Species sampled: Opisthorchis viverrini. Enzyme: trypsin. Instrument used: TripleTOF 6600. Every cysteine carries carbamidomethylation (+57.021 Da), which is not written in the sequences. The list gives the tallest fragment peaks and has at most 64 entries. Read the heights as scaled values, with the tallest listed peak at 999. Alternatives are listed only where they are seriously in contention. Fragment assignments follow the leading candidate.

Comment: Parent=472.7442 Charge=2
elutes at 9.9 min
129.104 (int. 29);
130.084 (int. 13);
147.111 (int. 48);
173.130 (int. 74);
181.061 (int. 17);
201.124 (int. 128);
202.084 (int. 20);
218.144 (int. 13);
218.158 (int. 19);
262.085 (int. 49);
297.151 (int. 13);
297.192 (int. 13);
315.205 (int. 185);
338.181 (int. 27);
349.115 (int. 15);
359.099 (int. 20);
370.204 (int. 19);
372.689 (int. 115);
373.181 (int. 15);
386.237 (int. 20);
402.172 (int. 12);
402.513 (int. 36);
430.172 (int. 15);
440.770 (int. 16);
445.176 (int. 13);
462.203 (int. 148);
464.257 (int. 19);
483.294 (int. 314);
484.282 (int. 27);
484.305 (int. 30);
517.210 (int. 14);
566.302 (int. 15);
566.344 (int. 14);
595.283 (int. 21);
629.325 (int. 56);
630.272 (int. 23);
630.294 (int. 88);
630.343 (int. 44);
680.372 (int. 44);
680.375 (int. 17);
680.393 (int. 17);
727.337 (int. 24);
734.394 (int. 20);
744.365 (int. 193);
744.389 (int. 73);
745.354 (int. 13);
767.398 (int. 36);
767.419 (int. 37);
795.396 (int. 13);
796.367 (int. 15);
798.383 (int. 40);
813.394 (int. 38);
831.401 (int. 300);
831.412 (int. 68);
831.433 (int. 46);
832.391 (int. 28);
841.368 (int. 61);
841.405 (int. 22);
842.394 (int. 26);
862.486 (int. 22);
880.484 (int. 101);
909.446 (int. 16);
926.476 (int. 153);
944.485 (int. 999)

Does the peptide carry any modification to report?
Reportable modification: yes; oxidation on M4.

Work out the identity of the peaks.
{"129.104": "y(1)-H2O", "130.084": "y(1)-NH3", "147.111": "y(1)", "173.130": "a(2)", "201.124": "b(2)", "202.084": "SN internal", "218.144": "y(2)", "262.085": "NM(+15.99) internal", "297.151": "b(3)-H2O", "297.192": "y(3)-H2O", "315.205": "y(3)", "349.115": "SNM(+15.99) internal", "372.689": "y(7)++", "386.237": "y(4)", "430.172": "NM(+15.99)PA internal", "445.176": "b(4)-NH3", "462.203": "b(4)", "483.294": "y(5)", "484.305": "y(5) 13C", "566.302": "b(6)-CH4SO", "630.294": "b(6)", "630.343": "y(6)", "680.372": "y(7)-CH4SO", "727.337": "b(7)", "734.394": "b(8)-CH4SO", "744.365": "y(7)", "767.398": "y(8)-CH4SO", "798.383": "b(8)", "813.394": "y(8)-H2O", "831.401": "y(8)", "832.391": "y(8) 13C", "944.485": "parent"}

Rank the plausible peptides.
1. LSNM(+15.99)PAPAK, probability 0.99

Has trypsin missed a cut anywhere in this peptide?
None present.

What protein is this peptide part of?
C2 domain-containing protein (T265_03596, A0A074ZR69), residues 1939 to 1947 (other genes whose proteins hold it: 1).